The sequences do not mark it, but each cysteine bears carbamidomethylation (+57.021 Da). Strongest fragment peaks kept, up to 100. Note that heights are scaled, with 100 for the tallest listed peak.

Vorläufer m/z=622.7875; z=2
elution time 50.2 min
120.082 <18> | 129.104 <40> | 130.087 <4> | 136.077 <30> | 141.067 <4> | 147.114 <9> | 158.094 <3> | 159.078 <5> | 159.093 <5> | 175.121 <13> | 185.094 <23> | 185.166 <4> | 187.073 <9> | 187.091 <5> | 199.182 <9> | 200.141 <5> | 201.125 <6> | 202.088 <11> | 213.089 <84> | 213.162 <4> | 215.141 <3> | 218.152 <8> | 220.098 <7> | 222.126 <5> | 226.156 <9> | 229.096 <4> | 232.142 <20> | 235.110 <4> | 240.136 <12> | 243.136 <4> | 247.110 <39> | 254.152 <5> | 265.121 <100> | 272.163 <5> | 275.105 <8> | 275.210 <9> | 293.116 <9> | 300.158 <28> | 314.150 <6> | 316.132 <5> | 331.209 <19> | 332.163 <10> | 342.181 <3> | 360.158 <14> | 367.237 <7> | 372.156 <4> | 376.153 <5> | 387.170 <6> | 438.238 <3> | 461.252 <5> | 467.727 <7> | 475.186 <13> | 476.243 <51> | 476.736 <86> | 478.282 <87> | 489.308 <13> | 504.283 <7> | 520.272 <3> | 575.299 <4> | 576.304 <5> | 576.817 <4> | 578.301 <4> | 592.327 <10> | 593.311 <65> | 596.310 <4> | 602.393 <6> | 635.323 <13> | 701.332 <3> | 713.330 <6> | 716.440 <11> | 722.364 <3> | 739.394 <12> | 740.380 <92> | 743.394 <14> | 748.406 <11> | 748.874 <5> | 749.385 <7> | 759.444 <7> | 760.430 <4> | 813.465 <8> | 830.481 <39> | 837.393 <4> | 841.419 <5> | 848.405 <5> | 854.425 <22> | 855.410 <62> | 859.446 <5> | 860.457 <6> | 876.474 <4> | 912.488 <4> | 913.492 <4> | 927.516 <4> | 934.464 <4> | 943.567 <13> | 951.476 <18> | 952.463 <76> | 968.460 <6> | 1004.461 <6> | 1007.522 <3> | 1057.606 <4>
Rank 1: EYPDFN(+0.98)FVGR
Estimated probability: 0.99
Modifications: deamidation on N6
Elemental formula: C58H77N13O18
Precursor error: +7.6 ppm
Share of listed intensity explained: 56%
Species: Homo sapiens
Neutral mass: 1243.560 Da
Order not fixed by the main ion series: E1-Y2
Interpreted peaks: 175.12 y1; 232.14 y2; 331.21 y3; 478.28 y4; 593.31 y5; 740.38 y6; 855.41 y7; 952.46 y8; 476.74 y8++; 293.12 b2; 158.09 y1-NH3; 461.25 y4-NH3; 837.39 y7-H2O; 467.73 y8-H2O++; 275.11 b2-H2O; 372.16 b3-H2O; 265.12 a2; 185.09 PD-CO internal; 213.09 PD internal; 360.16 PDF internal; 376.15 YPD internal; 475.19 PDFN(+0.98) internal; 120.08 imm F; 136.08 imm Y

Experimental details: The sample was taken from Homo sapiens. Proteolytic enzyme: trypsin. MS/MS fragmentation: HCD.